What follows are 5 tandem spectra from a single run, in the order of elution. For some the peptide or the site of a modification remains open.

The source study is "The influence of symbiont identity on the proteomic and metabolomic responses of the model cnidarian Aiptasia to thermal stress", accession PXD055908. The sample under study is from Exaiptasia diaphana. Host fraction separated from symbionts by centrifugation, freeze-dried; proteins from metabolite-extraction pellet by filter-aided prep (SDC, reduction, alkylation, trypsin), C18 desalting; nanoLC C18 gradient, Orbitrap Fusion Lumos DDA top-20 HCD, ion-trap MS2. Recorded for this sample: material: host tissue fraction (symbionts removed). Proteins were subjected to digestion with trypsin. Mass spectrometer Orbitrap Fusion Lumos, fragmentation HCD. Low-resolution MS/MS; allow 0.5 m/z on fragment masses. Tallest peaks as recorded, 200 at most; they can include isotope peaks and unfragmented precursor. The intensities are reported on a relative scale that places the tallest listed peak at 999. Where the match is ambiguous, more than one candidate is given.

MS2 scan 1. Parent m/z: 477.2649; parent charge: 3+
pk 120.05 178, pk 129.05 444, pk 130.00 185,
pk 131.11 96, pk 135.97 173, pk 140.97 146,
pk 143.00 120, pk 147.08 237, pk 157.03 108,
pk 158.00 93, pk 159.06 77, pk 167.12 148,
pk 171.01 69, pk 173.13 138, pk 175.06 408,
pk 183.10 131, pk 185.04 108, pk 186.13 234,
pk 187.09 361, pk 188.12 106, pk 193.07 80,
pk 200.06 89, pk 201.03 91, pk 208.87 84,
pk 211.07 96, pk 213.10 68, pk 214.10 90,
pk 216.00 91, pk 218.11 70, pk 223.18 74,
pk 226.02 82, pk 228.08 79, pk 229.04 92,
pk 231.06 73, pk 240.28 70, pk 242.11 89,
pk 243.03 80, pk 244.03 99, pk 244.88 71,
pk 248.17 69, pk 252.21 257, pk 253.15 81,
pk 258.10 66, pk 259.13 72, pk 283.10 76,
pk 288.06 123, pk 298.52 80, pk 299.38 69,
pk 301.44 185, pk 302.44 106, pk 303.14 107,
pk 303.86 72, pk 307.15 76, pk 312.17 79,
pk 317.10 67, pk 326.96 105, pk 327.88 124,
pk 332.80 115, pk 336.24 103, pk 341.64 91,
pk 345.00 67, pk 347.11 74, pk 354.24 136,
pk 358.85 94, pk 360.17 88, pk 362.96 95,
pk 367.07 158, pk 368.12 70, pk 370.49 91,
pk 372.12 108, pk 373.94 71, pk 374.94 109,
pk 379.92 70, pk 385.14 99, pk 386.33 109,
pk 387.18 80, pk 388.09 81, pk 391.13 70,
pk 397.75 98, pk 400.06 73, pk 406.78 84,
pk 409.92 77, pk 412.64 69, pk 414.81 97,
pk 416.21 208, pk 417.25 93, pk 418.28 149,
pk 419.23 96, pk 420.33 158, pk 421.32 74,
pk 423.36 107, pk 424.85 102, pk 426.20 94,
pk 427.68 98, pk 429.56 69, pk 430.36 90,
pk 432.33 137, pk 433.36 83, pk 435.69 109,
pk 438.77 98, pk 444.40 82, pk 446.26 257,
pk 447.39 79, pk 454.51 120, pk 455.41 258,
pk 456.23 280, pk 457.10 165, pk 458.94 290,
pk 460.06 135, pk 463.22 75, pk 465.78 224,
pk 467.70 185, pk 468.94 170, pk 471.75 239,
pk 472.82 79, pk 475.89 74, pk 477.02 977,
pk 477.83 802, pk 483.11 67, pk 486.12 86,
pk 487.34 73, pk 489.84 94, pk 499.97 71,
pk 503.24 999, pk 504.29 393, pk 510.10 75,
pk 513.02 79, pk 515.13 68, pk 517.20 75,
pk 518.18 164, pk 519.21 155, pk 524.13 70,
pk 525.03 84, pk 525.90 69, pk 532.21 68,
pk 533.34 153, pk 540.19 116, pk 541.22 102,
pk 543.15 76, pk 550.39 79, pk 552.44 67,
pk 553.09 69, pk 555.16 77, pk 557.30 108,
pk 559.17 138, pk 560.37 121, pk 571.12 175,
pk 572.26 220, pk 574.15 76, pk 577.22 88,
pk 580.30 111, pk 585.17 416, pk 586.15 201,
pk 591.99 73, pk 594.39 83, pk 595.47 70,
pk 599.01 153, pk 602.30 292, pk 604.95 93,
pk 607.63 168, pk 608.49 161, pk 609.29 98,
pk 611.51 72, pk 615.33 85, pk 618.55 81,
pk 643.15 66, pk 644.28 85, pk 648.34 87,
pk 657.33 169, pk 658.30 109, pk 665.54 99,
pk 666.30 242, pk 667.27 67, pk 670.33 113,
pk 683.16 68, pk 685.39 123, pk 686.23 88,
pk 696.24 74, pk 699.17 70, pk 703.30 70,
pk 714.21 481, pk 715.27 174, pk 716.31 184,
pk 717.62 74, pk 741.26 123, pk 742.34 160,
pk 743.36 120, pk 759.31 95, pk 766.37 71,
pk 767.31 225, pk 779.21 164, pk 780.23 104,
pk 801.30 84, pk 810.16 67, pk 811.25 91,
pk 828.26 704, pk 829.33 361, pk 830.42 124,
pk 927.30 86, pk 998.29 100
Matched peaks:
175.06,y1
303.14,y2
416.21,y3
503.24,y4
602.30,y5
716.31,y6
358.85,y6 2+
423.36,y7 2+
214.10,b1
456.23,b3
585.17,b4
714.21,b5
828.26,b6
927.30,b7
157.03,y1-H2O
696.24,b5-H2O
504.29,y4 M+1
586.15,b4 M+1
715.27,b5 M+1
829.33,b6 M+1
First choice: [Carbamidomethyl]-RLEEENVSLKR (tentative) or RLE[Carbamidomethyl]EENVSLKR (doubtful)
The peaks do not settle the modification site.

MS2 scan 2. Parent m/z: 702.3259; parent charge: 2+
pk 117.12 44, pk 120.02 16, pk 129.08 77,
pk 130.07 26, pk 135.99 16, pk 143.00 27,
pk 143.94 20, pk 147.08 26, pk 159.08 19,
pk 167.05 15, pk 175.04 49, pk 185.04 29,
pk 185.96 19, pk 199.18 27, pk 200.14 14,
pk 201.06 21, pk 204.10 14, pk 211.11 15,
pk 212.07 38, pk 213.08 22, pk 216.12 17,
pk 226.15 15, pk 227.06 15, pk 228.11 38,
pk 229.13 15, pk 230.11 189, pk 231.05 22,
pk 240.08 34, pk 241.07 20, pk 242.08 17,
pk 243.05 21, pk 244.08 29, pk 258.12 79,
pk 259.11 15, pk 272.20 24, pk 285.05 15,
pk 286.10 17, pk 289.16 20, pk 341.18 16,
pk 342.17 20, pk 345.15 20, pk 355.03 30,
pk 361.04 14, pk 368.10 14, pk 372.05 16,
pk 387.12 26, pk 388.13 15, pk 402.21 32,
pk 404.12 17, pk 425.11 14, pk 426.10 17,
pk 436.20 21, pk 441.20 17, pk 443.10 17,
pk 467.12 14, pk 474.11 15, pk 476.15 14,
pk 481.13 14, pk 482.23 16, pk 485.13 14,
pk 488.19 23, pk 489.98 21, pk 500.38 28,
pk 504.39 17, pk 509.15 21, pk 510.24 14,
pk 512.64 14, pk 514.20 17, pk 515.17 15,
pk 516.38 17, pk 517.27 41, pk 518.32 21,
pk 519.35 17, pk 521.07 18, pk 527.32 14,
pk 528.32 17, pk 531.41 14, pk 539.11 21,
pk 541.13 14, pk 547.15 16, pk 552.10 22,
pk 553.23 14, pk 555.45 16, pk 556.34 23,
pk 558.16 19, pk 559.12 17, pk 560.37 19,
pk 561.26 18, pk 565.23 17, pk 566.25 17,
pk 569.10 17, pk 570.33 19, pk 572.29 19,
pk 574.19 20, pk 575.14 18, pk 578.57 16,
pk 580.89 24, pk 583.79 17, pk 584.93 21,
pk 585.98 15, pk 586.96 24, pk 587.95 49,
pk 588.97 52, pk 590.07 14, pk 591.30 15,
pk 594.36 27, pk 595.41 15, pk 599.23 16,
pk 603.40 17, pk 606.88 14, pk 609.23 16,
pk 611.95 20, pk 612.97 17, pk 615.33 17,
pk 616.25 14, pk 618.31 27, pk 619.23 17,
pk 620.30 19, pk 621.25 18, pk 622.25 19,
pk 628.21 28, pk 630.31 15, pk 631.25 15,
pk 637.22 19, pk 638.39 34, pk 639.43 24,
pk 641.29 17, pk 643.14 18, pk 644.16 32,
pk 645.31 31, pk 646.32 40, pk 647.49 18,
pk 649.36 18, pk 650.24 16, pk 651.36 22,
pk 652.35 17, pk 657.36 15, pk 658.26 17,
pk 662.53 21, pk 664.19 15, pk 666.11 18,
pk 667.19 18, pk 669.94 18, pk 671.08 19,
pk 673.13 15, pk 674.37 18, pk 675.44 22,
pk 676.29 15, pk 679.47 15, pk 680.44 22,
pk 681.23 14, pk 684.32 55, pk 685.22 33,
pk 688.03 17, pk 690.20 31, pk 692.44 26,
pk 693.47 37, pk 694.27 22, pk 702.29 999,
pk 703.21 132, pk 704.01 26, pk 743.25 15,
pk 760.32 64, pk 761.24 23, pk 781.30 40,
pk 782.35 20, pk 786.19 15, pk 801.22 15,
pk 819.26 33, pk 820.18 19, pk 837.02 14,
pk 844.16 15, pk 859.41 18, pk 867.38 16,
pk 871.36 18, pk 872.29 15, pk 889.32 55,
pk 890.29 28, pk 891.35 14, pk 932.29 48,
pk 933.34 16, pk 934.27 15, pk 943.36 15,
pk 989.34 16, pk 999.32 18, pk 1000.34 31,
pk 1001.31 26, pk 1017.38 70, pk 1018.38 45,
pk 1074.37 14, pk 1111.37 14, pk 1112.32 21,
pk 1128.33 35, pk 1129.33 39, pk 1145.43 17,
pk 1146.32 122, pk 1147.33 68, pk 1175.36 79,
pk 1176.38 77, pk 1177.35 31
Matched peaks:
175.04,y1
289.16,y2
402.21,y3
517.27,y4
646.32,y5
760.32,y6
889.32,y7
1017.38,y8
1146.32,y9
630.31,y10 2+
258.12,b2
387.12,b3
515.17,b4
644.16,b5
743.25,y6-NH3
240.08,b2-H2O
230.11,a2
693.47,precursor-H2O 2+
647.49,y5 M+1
761.24,y6 M+1
890.29,y7 M+1
1018.38,y8 M+1
1147.33,y9 M+1
First choice: [Carbamidomethyl]-SLEQENEDLNR (leaning)

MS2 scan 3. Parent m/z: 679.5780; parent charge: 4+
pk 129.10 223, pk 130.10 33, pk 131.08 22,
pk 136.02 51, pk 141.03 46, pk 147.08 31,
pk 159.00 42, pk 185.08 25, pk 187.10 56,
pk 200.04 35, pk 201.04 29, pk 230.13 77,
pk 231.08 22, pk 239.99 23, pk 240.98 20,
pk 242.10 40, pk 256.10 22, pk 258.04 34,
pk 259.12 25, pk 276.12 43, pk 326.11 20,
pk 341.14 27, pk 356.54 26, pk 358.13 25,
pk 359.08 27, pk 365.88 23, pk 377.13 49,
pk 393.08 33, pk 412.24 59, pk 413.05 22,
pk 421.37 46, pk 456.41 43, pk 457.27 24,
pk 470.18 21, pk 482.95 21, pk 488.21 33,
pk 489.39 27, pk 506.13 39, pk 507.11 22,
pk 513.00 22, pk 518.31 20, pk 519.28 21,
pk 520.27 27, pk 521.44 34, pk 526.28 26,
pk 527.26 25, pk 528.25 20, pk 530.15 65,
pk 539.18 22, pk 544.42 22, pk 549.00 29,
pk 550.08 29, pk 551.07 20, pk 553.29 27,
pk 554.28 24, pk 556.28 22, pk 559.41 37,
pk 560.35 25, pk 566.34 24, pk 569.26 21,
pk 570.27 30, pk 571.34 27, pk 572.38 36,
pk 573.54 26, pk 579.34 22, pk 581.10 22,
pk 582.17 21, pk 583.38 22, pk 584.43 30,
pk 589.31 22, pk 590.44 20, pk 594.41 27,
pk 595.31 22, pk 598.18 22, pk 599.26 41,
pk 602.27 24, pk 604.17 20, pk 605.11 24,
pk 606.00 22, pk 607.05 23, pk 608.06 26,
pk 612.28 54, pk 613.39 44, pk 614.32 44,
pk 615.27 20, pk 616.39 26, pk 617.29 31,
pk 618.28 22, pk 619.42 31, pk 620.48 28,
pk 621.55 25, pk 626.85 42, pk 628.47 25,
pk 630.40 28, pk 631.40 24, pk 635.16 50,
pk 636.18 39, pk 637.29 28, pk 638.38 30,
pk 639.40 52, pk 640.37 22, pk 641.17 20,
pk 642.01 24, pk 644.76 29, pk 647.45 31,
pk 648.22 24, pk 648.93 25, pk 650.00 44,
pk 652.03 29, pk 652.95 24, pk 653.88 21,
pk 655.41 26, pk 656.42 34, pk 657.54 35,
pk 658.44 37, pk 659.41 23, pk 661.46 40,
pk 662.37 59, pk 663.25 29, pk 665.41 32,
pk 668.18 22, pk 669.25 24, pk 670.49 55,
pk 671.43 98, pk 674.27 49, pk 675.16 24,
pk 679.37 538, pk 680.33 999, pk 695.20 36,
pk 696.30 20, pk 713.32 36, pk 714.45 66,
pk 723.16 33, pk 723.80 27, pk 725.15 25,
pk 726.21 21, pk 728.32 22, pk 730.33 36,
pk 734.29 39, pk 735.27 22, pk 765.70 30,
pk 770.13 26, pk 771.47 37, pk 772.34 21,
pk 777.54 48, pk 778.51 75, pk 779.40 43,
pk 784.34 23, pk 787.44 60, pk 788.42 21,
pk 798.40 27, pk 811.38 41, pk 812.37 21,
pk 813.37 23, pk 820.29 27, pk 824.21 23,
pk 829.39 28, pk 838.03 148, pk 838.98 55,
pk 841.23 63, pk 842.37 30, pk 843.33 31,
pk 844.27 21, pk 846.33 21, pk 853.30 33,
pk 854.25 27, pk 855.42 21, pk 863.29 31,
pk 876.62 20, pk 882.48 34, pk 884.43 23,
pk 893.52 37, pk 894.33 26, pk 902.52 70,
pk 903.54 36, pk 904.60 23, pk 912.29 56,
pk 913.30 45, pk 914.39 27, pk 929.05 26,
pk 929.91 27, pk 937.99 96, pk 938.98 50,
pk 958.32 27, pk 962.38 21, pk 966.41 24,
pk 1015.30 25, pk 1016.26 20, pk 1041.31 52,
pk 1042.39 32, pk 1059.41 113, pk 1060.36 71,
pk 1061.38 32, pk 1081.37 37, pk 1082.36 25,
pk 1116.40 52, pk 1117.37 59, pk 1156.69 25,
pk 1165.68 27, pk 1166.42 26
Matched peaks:
276.12,y2
377.13,y3
506.13,y4
635.16,y5
734.29,y6
863.29,y7
962.38,y8
1059.41,y9
787.44,y13 2+
838.03,y14 2+
902.52,y15 2+
937.99,y16 2+
1165.68,y20 2+
612.28,b6
713.32,b7
841.23,b8
912.29,b9
778.51,y13-H2O 2+
230.13,a3
735.27,y6 M+1
842.37,b8 M+1
1060.36,y9 M+1
First choice: ADAKPETQAETQEEKPVEVEETKE (confident)
Modifications: none; Bonds covered: 15 of 23; Organism: Exaiptasia diaphana; Cleavage: one end was not made by the enzyme; Order not fixed by the main ion series: A1-K4, P5-E6, Q12-K15, K23-E24

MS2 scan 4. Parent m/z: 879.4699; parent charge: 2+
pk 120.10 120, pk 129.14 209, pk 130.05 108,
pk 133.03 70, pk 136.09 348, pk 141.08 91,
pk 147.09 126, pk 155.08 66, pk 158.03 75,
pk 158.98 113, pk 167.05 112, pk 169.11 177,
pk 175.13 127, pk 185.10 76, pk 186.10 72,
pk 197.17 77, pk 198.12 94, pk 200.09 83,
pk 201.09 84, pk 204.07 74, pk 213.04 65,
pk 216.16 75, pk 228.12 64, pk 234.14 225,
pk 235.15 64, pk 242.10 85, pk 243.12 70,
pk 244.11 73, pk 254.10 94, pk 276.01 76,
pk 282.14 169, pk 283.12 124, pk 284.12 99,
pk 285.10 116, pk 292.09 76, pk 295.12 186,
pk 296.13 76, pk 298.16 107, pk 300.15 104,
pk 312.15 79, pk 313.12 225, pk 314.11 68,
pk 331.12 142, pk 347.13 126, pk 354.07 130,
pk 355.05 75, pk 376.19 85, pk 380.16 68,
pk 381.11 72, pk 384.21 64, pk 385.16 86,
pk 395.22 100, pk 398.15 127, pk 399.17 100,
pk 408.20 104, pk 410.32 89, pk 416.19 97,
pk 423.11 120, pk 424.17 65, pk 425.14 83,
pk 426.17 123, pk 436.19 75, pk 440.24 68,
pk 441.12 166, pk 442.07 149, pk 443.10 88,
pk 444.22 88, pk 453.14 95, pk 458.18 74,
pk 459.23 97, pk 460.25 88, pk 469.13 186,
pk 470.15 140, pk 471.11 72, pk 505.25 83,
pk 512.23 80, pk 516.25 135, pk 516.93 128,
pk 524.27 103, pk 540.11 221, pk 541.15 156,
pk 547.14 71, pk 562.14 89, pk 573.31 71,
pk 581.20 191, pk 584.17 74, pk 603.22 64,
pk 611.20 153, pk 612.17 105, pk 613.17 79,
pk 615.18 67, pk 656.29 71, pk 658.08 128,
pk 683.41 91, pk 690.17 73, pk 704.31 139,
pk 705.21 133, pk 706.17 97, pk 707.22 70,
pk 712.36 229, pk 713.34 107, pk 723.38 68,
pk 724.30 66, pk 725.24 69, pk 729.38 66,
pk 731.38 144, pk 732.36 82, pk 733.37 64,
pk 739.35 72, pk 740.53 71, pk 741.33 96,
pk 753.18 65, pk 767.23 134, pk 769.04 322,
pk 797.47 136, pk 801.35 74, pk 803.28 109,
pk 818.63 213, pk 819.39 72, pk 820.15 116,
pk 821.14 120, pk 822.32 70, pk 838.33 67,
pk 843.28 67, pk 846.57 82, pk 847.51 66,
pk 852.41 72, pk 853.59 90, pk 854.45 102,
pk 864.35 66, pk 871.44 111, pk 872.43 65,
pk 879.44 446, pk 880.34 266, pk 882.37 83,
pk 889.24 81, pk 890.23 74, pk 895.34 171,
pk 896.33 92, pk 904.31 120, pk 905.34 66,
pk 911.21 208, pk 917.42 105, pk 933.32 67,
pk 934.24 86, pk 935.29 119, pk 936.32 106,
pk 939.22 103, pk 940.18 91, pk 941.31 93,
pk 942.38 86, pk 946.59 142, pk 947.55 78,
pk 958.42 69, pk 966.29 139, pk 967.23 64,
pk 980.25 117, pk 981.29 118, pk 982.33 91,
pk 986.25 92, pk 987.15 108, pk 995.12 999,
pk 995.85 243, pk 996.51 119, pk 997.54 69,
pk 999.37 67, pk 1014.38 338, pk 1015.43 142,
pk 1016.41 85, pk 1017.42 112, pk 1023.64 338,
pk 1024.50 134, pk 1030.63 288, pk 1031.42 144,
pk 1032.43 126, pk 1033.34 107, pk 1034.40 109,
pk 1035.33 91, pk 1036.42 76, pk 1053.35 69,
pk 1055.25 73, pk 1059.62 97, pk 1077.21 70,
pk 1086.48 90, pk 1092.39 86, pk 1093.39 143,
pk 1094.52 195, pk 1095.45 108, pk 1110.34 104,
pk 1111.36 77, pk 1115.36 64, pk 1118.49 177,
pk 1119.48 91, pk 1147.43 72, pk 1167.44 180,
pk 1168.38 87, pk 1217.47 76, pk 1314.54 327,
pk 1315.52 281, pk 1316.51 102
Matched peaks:
147.09,y1
204.07,y2
376.19,y4
562.14,y5
803.28,y7
904.31,y8
1017.42,y9
1118.49,y10
1314.54,y12
244.11,b3
331.12,b4
444.22,b5
741.33,b8
854.45,b9
129.14,y1-H2O
169.11,b2-H2O
313.12,b4-H2O
426.17,b5-H2O
723.38,b8-H2O
158.98,a2
216.16,a3
416.19,a5
905.34,y8 M+1
1119.48,y10 M+1
1315.52,y12 M+1
First choice: EGGSIPVTLTLQE[Carbamidomethyl]ATGK (doubtful)

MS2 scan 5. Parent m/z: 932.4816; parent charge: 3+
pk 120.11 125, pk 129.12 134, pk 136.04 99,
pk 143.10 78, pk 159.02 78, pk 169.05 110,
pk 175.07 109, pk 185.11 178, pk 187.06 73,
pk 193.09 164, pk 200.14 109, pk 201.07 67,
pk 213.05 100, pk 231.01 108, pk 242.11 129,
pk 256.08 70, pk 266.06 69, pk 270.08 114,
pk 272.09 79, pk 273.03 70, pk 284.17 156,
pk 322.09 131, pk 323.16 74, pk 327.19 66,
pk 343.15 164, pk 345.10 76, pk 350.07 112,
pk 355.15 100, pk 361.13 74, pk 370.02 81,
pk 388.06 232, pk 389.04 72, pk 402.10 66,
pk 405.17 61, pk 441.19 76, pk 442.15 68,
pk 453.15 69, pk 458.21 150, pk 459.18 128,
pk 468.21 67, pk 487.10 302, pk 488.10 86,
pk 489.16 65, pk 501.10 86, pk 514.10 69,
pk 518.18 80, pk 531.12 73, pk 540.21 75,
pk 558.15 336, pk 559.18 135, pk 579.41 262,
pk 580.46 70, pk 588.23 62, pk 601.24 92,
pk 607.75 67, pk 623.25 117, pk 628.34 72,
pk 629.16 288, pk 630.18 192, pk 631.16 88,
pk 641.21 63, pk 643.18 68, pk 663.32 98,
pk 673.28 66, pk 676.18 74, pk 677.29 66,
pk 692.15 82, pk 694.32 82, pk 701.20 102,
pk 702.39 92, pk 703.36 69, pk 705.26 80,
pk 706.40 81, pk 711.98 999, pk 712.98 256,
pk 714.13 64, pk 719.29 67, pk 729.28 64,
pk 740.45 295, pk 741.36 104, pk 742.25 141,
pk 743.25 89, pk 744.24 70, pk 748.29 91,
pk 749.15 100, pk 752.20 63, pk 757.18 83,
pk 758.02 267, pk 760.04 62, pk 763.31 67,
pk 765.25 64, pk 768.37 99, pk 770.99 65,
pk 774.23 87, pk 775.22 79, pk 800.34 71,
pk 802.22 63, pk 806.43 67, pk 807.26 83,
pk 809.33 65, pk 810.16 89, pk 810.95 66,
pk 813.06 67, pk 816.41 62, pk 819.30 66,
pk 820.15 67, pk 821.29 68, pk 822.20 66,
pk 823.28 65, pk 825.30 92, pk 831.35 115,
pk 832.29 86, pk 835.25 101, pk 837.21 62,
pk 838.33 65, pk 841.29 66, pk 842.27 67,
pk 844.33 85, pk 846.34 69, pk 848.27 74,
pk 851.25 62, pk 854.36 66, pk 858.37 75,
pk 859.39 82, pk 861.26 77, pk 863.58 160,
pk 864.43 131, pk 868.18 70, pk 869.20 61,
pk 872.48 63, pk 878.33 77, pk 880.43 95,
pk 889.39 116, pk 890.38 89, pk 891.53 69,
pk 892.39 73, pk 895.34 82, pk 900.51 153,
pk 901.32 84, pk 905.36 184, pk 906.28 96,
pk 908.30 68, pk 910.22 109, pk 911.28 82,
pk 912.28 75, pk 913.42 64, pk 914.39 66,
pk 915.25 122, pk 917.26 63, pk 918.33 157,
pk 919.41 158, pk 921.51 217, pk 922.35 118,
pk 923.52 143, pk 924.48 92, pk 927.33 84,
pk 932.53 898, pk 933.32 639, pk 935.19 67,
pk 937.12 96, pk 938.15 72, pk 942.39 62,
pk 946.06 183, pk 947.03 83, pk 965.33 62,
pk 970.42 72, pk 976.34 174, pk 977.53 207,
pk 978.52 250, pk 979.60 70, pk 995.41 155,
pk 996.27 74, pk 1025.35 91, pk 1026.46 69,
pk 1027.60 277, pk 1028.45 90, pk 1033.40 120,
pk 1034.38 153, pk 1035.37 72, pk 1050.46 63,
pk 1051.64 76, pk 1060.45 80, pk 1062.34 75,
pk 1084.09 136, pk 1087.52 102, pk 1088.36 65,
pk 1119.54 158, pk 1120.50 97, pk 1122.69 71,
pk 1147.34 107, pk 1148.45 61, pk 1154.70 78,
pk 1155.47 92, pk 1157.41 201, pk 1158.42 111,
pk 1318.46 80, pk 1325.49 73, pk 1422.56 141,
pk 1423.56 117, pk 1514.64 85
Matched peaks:
175.07,y1
361.13,y3
623.25,y5
835.25,y7
1060.45,y9
1157.41,y10
663.32,y12 2+
711.98,y13 2+
768.37,y14 2+
825.30,y15 2+
910.22,y17 2+
270.08,b2
977.53,b8
1034.38,b9
458.21,y4-H2O
889.39,b7-NH3
143.10,a1
242.11,a2
120.11,imm F
136.04,imm Y
1035.37,b9 M+1
1158.42,y10 M+1
First choice: [Carbamidomethyl]-LVDNDEYAGIIIPPAPPKPDFDVSR (doubtful) or LVDNDE[Carbamidomethyl]YAGIIIPPAPPKPDFDVSR (doubtful) or LVD[Carbamidomethyl]NDEYAGIIIPPAPPKPDFDVSR (doubtful) or LVDND[Carbamidomethyl]EYAGIIIPPAPPKPDFDVSR (doubtful)
The peaks do not settle the modification site.